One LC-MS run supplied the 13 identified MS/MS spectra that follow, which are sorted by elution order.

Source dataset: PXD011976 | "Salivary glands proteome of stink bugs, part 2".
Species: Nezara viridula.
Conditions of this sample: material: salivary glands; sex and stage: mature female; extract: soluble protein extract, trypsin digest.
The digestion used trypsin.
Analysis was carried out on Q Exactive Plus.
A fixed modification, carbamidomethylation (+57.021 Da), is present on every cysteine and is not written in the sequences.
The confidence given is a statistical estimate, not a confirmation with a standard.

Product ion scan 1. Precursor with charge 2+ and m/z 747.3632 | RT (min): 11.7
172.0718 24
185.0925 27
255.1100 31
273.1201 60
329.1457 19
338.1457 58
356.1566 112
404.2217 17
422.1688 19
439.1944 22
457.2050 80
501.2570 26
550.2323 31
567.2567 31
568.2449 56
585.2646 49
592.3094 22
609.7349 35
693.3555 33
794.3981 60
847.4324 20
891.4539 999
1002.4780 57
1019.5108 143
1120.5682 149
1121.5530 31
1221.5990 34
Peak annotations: 404.22: y3, 592.31: y5, 693.36: y6, 794.40: y7, 891.45: y8, 1019.51: y9, 1120.57: y10, 1221.60: y11, 172.07: b2, 273.12: b3, 1002.48: y9-NH3, 501.26: y9-H2O²⁺, 255.11: b3-H2O, 356.16: b4-H2O, 457.21: b5-H2O, 585.26: b6-H2O
Ranked matches: {"GNTTTQPTTSTQTR": "99%"}
Modified residues: none | Precursor mass error: +0.1 ppm | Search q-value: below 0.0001 | Species: Nezara viridula | Measured neutral mass: 1492.712 Da

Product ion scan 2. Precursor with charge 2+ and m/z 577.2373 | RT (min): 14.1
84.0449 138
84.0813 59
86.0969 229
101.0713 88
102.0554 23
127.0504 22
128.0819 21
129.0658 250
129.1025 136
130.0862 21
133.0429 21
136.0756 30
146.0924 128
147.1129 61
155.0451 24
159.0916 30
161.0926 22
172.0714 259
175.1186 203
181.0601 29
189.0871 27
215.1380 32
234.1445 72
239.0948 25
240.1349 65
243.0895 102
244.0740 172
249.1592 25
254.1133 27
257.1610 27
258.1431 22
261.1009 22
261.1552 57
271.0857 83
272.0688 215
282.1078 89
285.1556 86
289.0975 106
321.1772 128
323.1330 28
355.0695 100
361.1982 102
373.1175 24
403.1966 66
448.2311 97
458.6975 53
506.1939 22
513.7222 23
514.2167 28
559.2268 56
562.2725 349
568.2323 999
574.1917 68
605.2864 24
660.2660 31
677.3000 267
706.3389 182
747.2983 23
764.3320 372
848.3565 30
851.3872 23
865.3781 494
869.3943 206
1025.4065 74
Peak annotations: 175.12: y1, 361.20: y2, 448.23: y3, 562.27: y4, 677.30: y5, 764.33: y6, 865.38: y7, 1025.41: y8, 289.10: b2, 660.27: y5-NH3, 747.30: y6-NH3, 848.36: y7-NH3, 271.09: b2-H2O, 272.07: b2-NH3, 373.12: b3-NH3, 574.19: b5-H2O, 101.07: a1, 261.10: a2, 568.23: prec-H2O²⁺, 161.09: TS-CO internal, 189.09: TS internal, 84.04: imm(Q-NH3), 133.04: imm(C(cam)), 159.09: imm(W)
Ranked matches: {"QCTSDNSWR": "99%"}
Modified residues: only the fixed ones | Precursor mass error: -1.5 ppm | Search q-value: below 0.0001 | Species: Nezara viridula | Measured neutral mass: 1152.460 Da

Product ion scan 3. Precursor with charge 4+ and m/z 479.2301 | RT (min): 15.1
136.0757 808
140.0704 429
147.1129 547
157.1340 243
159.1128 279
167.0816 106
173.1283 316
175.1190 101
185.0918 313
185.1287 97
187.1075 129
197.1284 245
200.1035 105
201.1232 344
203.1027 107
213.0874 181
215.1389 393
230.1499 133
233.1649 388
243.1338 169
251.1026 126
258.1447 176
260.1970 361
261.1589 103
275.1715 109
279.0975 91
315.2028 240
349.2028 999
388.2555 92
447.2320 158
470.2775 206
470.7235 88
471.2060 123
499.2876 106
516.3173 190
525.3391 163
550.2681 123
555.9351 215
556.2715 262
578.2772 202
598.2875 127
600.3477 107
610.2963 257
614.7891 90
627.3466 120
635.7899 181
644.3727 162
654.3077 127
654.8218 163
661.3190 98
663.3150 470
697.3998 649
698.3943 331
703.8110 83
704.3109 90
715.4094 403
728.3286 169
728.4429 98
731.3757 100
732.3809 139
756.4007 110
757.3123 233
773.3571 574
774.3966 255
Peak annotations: 147.11: y1, 260.20: y2, 732.38: y6, 614.79: y10²⁺, 663.32: y11²⁺, 654.31: y11-H2O²⁺, 213.09: b2-H2O, 203.10: a2
Ranked matches: {"ETETKPTEEHDEVEIK": "90%"}
Modified residues: none | Precursor mass error: +0.6 ppm | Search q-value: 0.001 | Species: Nezara viridula | Measured neutral mass: 1912.891 Da
Further peaks fit a co-eluting peptide: ELAQQIQK/2 at m/z 479.27, with 243.13: b2, 275.17: y2, 388.26: y3, 516.32: y4, 644.37: y5, 715.41: y6

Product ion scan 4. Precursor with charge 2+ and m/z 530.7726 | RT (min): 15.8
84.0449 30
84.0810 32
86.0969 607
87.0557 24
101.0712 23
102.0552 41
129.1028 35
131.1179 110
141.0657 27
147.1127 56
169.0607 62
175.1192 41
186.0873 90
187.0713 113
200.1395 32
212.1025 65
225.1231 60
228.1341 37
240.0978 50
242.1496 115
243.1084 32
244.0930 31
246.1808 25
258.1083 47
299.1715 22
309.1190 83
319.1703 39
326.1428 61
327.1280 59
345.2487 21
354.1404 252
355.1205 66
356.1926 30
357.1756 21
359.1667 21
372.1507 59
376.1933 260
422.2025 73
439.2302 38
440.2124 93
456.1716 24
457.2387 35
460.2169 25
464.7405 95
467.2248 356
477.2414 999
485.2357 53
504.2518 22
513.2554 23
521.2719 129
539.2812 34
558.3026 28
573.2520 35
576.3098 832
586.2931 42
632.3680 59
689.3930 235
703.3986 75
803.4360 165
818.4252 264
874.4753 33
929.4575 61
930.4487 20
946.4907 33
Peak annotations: 175.12: y1, 319.17: y3, 376.19: y4, 477.24: y5, 576.31: y6, 689.39: y7, 803.44: y8, 874.48: y9, 187.07: b2, 258.11: b3, 372.15: b4, 485.24: b5, 359.17: y4-NH3, 460.22: y5-NH3, 558.30: y6-H2O, 169.06: b2-H2O, 240.10: b3-H2O, 354.14: b4-H2O, 355.12: b4-NH3, 467.22: b5-H2O, 102.06: a1, 457.24: a5, 186.09: AN internal, 200.14: NL-CO internal, 228.13: NL internal, 243.11: GAN internal, 299.17: ANL internal, 356.19: GANL internal, 84.04: imm(E-H2O), 86.10: imm(L/I), 87.06: imm(N)
Ranked matches: {"EGANLVTGGSR": "99%"}
Modified residues: none | Precursor mass error: -0.2 ppm | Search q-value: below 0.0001 | Species: Nezara viridula | Measured neutral mass: 1059.531 Da
Further peaks fit a co-eluting peptide: IQDAGTEVVK/2 at m/z 530.29, with 147.11: y1, 242.15: b2, 246.18: y2, 345.25: y3, 357.18: b3, 703.40: y7, 818.43: y8

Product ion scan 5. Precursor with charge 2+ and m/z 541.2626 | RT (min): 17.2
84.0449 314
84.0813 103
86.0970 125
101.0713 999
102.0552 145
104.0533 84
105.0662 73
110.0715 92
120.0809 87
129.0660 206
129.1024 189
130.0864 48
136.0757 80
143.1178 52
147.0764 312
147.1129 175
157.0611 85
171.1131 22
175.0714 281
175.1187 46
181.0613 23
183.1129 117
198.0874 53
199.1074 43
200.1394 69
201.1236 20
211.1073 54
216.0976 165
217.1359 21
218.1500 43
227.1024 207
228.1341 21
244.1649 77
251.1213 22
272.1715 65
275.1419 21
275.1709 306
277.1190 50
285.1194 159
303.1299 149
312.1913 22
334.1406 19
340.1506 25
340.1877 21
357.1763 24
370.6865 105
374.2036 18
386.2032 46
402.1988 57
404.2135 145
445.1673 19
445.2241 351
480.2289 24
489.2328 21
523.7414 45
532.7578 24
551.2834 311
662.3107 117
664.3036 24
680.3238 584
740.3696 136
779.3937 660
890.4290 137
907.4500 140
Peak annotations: 147.11: y1, 218.15: y2, 275.17: y3, 404.21: y4, 551.28: y5, 680.32: y6, 779.39: y7, 907.45: y8, 175.07: b2, 303.13: b3, 402.20: b4, 129.10: y1-H2O, 130.09: y1-NH3, 200.14: y2-H2O, 201.12: y2-NH3, 386.20: y4-H2O, 662.31: y6-H2O, 890.43: y8-NH3, 445.22: y8-H2O²⁺, 489.23: y9-NH3²⁺, 157.06: b2-H2O, 285.12: b3-H2O, 147.08: a2, 374.20: a4, 129.07: GA internal, 198.09: SQ-H2O internal, 216.10: SQ internal, 228.13: QV internal, 277.12: EF internal, 334.14: FEG internal, 357.18: QVE internal, 84.04: imm(E-H2O), 84.08: imm(K-NH3), 101.07: imm(Q), 102.06: imm(E), 120.08: imm(F)
Ranked matches: {"SSQVEFEGAK": "99%"}
Modified residues: none | Precursor mass error: +1.7 ppm | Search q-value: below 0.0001 | Species: Nezara viridula | Measured neutral mass: 1080.511 Da

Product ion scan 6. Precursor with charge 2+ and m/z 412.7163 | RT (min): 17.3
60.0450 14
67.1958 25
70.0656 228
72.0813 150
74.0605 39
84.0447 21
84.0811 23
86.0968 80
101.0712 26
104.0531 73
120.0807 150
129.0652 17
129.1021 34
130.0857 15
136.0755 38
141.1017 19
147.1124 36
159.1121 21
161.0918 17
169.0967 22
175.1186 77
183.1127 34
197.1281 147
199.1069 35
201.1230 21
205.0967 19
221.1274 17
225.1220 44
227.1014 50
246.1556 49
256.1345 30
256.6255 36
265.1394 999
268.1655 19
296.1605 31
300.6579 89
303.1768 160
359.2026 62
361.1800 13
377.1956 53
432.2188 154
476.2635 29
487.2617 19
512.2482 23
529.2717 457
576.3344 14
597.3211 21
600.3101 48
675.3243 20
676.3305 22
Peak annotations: 175.12: y1, 303.18: y2, 432.22: y3, 529.27: y4, 265.14: y4²⁺, 600.31: y5, 300.66: y5²⁺, 225.12: b2, 296.16: b3, 512.25: y4-NH3, 256.13: y4-H2O²⁺, 256.63: y4-NH3²⁺, 84.04: a1, 197.13: a2, 268.17: a3, 141.10: AP-CO internal, 169.10: AP internal, 199.11: PE-CO internal, 227.10: PE internal, 70.07: imm(P), 86.10: imm(L/I), 101.07: imm(Q)
Ranked matches: {"[Gln->pyro-Glu]-QIAPEQR": "99%"}
Modified residues: cyclisation to pyroglutamate on the N-terminus | Precursor mass error: -0.9 ppm | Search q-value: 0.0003 | Species: Nezara viridula | Measured neutral mass: 823.418 Da

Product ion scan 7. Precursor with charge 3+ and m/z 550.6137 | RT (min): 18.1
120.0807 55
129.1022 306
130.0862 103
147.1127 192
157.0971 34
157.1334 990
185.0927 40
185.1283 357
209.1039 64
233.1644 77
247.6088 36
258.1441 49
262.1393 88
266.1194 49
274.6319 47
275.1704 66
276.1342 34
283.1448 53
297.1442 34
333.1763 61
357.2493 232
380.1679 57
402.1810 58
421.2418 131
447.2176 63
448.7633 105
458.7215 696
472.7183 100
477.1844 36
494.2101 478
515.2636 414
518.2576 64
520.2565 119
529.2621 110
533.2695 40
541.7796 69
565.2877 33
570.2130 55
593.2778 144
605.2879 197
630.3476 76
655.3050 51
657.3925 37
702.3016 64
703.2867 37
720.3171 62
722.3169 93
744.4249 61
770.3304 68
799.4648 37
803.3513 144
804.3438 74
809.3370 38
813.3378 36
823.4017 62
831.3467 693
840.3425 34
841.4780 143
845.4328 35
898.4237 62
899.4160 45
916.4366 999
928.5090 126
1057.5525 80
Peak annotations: 147.11: y1, 357.25: y3, 657.39: y6, 744.42: y7, 841.48: y8, 421.24: y8²⁺, 928.51: y9, 1057.55: y10, 209.10: b2, 380.17: b4, 494.21: b5, 247.61: b5²⁺, 593.28: b6, 297.14: b6²⁺, 722.32: b7, 129.10: y1-H2O, 130.09: y1-NH3, 477.18: b5-NH3, 565.29: a6
Ranked matches: {"HAGNNVESPSNSVPLK": "99%"}
Modified residues: none | Precursor mass error: +1.4 ppm | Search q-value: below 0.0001 | Species: Nezara viridula | Measured neutral mass: 1648.819 Da

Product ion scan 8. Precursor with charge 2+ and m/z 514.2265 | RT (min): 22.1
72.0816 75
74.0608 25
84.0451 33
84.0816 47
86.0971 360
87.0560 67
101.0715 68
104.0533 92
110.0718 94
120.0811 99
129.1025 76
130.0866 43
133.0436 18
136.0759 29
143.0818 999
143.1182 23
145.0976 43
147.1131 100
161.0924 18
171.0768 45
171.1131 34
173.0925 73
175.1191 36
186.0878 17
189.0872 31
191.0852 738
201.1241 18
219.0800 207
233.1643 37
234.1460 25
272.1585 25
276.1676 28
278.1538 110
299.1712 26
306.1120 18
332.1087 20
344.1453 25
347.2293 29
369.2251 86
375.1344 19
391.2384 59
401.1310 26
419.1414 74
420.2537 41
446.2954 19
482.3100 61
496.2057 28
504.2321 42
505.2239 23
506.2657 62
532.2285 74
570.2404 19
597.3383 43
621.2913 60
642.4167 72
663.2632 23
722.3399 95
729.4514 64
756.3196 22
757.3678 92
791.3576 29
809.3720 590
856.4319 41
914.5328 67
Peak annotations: 147.11: y1, 278.15: y2, 391.24: y3, 506.27: y4, 621.29: y5, 722.34: y6, 809.37: y7, 219.08: b2, 306.11: b3, 129.10: y1-H2O, 130.09: y1-NH3, 791.36: y7-H2O, 191.09: a2, 505.22: prec-H2O²⁺, 161.09: ST-CO internal, 171.08: ST-H2O internal, 189.09: ST internal, 332.11: TDD internal, 344.15: DDL internal, 419.14: STDD internal, 74.06: imm(T), 84.08: imm(K-NH3), 86.10: imm(L/I), 104.05: imm(M)
Ranked matches: {"SMSTDDLMK": "99%"}
Modified residues: none | Precursor mass error: +2.2 ppm | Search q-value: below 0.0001 | Species: Nezara viridula | Measured neutral mass: 1026.438 Da
Further peaks fit a co-eluting peptide: IGQSPVVLSK/2 at m/z 514.31, with 171.11: b2, 234.15: y2, 299.17: b3, 347.23: y3, 446.30: y4, 642.42: y6, 729.45: y7, 914.53: y9

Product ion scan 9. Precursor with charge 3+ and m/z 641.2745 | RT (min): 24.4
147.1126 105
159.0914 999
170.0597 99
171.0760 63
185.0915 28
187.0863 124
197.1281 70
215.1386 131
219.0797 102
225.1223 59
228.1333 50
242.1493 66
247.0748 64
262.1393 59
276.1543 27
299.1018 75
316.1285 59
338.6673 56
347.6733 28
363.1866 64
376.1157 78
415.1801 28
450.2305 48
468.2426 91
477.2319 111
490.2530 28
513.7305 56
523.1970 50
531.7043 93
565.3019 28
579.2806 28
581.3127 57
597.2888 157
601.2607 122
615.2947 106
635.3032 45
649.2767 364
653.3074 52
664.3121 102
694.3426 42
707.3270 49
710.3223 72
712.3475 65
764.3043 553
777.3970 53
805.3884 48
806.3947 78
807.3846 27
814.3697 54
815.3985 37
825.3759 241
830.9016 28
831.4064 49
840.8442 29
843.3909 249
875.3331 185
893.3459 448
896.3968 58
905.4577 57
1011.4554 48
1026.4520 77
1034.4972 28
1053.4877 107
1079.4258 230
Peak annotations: 147.11: y1, 262.14: y2, 363.19: y3, 477.23: y4, 649.28: y6, 764.30: y7, 893.35: y8, 1079.43: y9, 615.29: b5, 712.35: b6, 843.39: b7, 875.33: y8-H2O, 531.70: y9-NH3²⁺, 225.12: b2-H2O, 468.24: b4-H2O, 597.29: b5-H2O, 694.34: b6-H2O, 347.67: b6-H2O²⁺, 825.38: b7-H2O, 1011.46: b8-H2O, 215.14: a2, 815.40: a7, 316.13: WE internal, 415.18: PMW internal, 159.09: imm(W)
Ranked matches: {"EIKDEPMWEDGDNTDK": "99%"}
Modified residues: none | Precursor mass error: -1.6 ppm | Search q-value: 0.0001 | Species: Nezara viridula | Measured neutral mass: 1920.802 Da

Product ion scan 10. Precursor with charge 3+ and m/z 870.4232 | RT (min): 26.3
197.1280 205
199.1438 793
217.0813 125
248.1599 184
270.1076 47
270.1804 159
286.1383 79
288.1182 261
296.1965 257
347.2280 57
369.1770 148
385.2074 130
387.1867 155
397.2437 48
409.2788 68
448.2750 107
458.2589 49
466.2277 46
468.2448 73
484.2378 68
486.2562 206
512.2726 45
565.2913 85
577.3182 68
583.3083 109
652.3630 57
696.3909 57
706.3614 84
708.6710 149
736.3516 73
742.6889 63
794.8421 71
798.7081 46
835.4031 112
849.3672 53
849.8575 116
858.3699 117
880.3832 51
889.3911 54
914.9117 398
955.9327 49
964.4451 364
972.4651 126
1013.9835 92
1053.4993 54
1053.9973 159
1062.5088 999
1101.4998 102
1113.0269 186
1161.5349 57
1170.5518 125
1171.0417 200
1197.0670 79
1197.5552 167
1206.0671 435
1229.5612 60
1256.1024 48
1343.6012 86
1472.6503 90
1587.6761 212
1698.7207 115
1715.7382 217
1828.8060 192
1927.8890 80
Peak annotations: 248.16: y2, 347.23: y3, 448.28: y4, 577.32: y5, 706.36: y6, 835.40: y7, 972.47: y8, 1101.50: y9, 1229.56: y10, 1343.60: y11, 1472.65: y12, 1587.68: y13, 1715.74: y14, 858.37: y14²⁺, 1828.81: y15, 914.91: y15²⁺, 1927.89: y16, 964.45: y16²⁺, 1013.98: y17²⁺, 1062.51: y18²⁺, 1113.03: y19²⁺, 1170.55: y20²⁺, 1206.07: y21²⁺, 199.14: b2, 270.18: b3, 385.21: b4, 486.26: b5, 583.31: b6, 1698.72: y14-NH3, 849.37: y14-H2O²⁺, 849.86: y14-NH3²⁺, 955.93: y16-NH3²⁺, 1053.50: y18-H2O²⁺, 1054.00: y18-NH3²⁺, 1161.53: y20-H2O²⁺, 1197.07: y21-H2O²⁺, 1197.56: y21-NH3²⁺, 468.24: b5-H2O, 565.29: b6-H2O, 458.26: a5, 197.13: PV internal, 217.08: DT internal, 270.11: ADT-H2O internal, 286.14: VAD internal, 288.12: ADT internal, 296.20: PVV internal, 387.19: VADT internal, 397.24: TPVV internal, 409.28: PVVI internal, 652.36: PVVIQD internal
Ranked matches: {"VVADTPVVIQDENQEHEEETVTK": "99%"}
Modified residues: none | Precursor mass error: -1.0 ppm | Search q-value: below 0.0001 | Species: Nezara viridula | Measured neutral mass: 2608.248 Da

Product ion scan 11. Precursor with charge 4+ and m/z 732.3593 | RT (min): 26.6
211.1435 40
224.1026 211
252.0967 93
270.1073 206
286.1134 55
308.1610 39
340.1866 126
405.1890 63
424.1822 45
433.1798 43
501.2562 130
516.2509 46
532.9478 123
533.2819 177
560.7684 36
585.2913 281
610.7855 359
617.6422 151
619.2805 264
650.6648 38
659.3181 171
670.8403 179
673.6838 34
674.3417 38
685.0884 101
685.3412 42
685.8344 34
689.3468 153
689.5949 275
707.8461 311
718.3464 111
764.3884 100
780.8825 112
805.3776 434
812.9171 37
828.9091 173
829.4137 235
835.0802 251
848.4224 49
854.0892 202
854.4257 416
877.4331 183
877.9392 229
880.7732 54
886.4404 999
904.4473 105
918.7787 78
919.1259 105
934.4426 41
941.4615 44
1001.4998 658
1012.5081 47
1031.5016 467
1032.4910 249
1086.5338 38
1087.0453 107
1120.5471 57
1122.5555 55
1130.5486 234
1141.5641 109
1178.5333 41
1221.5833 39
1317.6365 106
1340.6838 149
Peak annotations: 619.28: y5, 718.35: y6, 805.38: y7, 904.45: y8, 1001.50: y9, 501.26: y9²⁺, 1130.55: y10, 1340.68: y12, 670.84: y12²⁺, 1086.53: y19²⁺, 835.08: y22³⁺, 854.09: y23³⁺, 886.44: y24³⁺, 918.78: y25³⁺, 689.35: y25⁴⁺, 270.11: b3, 424.18: b5, 780.88: y14-H2O²⁺, 829.41: y15-H2O²⁺, 877.94: y16-H2O²⁺, 252.10: b3-H2O, 211.14: PI internal, 340.19: PIE internal, 689.59: y25⁴⁺ M+1, 854.43: y23³⁺ M+1
Ranked matches: {"DGPPGPYANERPPTHPIEPVSVSNNER": "90%"}
Modified residues: none | Precursor mass error: +2.6 ppm | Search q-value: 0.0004 | Species: Nezara viridula | Measured neutral mass: 2925.408 Da

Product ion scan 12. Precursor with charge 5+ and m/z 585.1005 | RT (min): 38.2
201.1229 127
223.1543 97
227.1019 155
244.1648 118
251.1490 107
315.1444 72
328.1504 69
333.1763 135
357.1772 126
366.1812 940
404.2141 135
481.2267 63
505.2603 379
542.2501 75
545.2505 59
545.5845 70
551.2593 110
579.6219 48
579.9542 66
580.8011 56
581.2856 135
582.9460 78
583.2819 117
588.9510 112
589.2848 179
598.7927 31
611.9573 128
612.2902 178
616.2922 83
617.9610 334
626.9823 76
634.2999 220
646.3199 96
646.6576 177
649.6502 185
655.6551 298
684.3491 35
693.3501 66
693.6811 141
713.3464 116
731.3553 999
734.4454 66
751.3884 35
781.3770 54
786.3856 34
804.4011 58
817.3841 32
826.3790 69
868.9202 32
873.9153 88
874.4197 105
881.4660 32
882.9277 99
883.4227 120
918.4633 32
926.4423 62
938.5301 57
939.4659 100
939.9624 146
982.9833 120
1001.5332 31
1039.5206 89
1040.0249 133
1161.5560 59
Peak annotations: 333.18: y3, 404.21: y4, 505.26: y5, 634.30: y6, 731.36: y7, 366.18: y7²⁺, 201.12: b2, 751.39: b6, 1001.53: b8, 1161.56: b9, 581.29: b9²⁺, 882.93: b16²⁺, 588.95: b16³⁺, 926.44: b17²⁺, 617.96: b17³⁺, 982.98: b18²⁺, 655.66: b18³⁺, 1039.52: b19²⁺, 693.35: b19³⁺, 616.29: y6-H2O, 713.35: y7-H2O, 357.18: y7-H2O²⁺, 873.92: b16-H2O²⁺, 223.15: HI-CO internal, 227.10: PE internal, 251.15: HI internal, 315.14: WQ internal, 328.15: PET internal, 589.28: b16³⁺ M+1, 693.68: b19³⁺ M+1, 874.42: b16-H2O²⁺ M+1, 883.42: b16²⁺ M+1, 1040.02: b19²⁺ M+1
Ranked matches: {"SIWQVHIHCPGTPGHGSLLLPETAGEK": "99%"}
Modified residues: only the fixed ones | Precursor mass error: +0.2 ppm | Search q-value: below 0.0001 | Species: Nezara viridula | Measured neutral mass: 2920.466 Da

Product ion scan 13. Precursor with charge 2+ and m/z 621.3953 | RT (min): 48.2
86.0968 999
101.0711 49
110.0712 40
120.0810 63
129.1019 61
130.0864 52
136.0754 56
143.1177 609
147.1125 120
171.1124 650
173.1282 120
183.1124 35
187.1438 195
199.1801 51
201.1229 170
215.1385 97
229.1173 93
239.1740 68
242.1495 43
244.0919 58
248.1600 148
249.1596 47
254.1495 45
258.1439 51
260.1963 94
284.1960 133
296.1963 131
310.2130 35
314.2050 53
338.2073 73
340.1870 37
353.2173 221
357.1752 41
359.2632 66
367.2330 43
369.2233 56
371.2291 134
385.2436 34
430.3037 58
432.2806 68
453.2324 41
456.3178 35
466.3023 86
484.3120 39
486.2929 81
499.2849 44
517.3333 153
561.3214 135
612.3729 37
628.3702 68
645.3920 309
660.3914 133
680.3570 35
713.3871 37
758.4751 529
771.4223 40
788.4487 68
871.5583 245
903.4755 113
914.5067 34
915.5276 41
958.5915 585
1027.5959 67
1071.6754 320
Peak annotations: 147.11: y1, 260.20: y2, 359.26: y3, 430.30: y4, 517.33: y5, 645.39: y6, 758.48: y7, 871.56: y8, 958.59: y9, 1071.68: y10, 171.11: b2, 284.20: b3, 371.23: b4, 484.31: b5, 129.10: y1-H2O, 130.09: y1-NH3, 628.37: y6-NH3, 353.22: b4-H2O, 466.30: b5-H2O, 143.12: a2, 456.32: a5, 173.13: LS-CO internal, 183.11: LS-H2O internal, 201.12: LS internal, 242.15: IQ internal, 258.14: SAV internal, 296.20: LSL-H2O internal, 314.21: LSL internal, 86.10: imm(L/I), 101.07: imm(Q)
Ranked matches: {"AVLSLIQSAVLK": "99%"}
Modified residues: none | Precursor mass error: +0.5 ppm | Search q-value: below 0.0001 | Species: Nezara viridula | Measured neutral mass: 1240.776 Da